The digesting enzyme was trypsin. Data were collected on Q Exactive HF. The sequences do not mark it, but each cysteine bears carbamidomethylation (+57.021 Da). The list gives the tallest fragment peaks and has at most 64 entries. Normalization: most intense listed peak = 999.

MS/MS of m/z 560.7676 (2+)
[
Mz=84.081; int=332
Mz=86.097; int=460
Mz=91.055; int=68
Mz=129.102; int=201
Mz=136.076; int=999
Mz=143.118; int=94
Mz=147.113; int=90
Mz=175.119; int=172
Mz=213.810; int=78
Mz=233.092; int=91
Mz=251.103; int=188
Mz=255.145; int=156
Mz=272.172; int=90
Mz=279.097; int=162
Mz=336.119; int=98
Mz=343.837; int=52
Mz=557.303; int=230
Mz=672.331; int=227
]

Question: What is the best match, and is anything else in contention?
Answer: YDGIDGEVPR (prob. 99%)

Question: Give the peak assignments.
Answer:
86.10 → immonium L/I
136.08 → immonium Y
175.12 → y1
251.10 → a2
255.15 → y2-17
272.17 → y2
279.10 → b2
336.12 → b3
557.30 → y5
672.33 → y6

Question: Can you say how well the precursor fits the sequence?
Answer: Theory gives m/z 560.7671; the error is then +0.9 ppm.

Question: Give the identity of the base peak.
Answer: The peak at m/z 136.076 belongs to immonium Y, i.e. the immonium ion of tyrosine.

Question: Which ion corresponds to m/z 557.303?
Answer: Identity of m/z 557.303: y5 - the last 5 residues (GEVPR), charge 1+.

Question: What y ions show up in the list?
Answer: y1, y2, y5 and y6.